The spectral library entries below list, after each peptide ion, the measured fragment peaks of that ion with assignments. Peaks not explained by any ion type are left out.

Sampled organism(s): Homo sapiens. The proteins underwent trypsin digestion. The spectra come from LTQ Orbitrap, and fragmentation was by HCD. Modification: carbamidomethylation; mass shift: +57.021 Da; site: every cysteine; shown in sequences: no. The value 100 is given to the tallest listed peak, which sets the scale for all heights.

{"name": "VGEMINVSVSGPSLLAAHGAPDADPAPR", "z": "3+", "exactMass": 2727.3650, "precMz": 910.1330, "mz": [157.0973, 169.0973, 175.1193, 186.1247, 187.0714, 214.1190, 228.1347, 255.1461, 261.0910, 272.1718, 286.1405, 318.1128, 341.1823, 355.1602, 359.1740, 389.1859, 417.1817, 431.1986, 440.2629, 502.2706, 530.2664, 626.3269, 644.3088, 726.3471, 743.3739, 828.4297, 838.4078, 856.9415, 900.4564, 949.9923, 966.4658, 993.5083, 1016.5192, 1043.0480, 1091.5566, 1100.0673, 1103.5258, 1174.5671, 1245.6021, 1358.6855], "y": [6, 2, 2, 2, 3, 4, 3, 3, 4, 3, 18, 10, 4, 2, 3, 3, 12, 5, 100, 6, 4, 9, 5, 3, 5, 5, 11, 7, 14, 5, 15, 23, 2, 5, 2, 11, 13, 9, 9, 6], "label": ["b(2)+", "int(AP)", "y(1)+", "int(NV-CO)", "int(GE)", "int(NV)", "int(IN)", "y(2)-NH3+", "int(EM)", "y(2)+", "b(3)+", "int(GEM)", "int(VSGP)", "int(APDA)", "int(MIN)", "a(4)+", "b(4)+", "int(GEMI)", "y(4)+", "a(5)+", "b(5)+", "y(6)+", "b(6)+", "b(7)-NH3+", "b(7)+", "y(17)++", "y(8)+", "y(18)++", "y(19)++", "y(20)++", "y(10)+", "y(21)++", "b(10)+", "y(22)++", "y(23)-NH3++", "y(23)++", "y(11)+", "y(12)+", "y(13)+", "y(14)+"]}
Match probability: 99%